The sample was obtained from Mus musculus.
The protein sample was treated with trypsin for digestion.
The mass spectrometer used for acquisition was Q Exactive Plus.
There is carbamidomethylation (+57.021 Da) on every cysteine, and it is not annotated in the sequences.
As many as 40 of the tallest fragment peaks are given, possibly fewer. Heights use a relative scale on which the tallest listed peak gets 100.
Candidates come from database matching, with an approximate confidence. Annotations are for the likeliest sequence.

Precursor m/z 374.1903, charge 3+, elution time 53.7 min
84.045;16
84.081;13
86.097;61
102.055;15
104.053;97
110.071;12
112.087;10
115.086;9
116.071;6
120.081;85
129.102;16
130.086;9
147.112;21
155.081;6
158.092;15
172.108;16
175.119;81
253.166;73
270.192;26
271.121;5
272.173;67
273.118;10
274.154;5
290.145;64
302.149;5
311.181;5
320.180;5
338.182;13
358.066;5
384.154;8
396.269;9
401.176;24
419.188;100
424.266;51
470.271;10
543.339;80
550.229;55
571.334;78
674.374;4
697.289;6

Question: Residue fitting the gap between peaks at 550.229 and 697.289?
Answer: Here the gap is 147.060, a match for phenylalanine (F) with its residue mass of 147.068.

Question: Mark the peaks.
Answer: 84.05 E-H2O immonium, 86.10 L/I immonium, 102.06 E immonium, 104.05 M immonium, 112.09 R-NH3 immonium, 120.08 F immonium, 155.08 internal-PG, 158.09 y1-NH3+, 175.12 y1+, 253.17 b2-NH3+, 270.19 b2+, 273.12 y2-NH3+, 290.15 y2+, 302.15 internal-PGF, 311.18 internal-RPG, 396.27 a4+, 401.18 y3-H2O+, 419.19 y3+, 424.27 b4+, 543.34 a5+, 550.23 y4+, 571.33 b5+, 697.29 y5+

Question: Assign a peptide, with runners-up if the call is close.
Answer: {"LRPGFMEDR": 0.99}

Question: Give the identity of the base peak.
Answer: The ion y3+ gives the peak at m/z 419.188; it corresponds to the last 3 residues (EDR), charge 1+.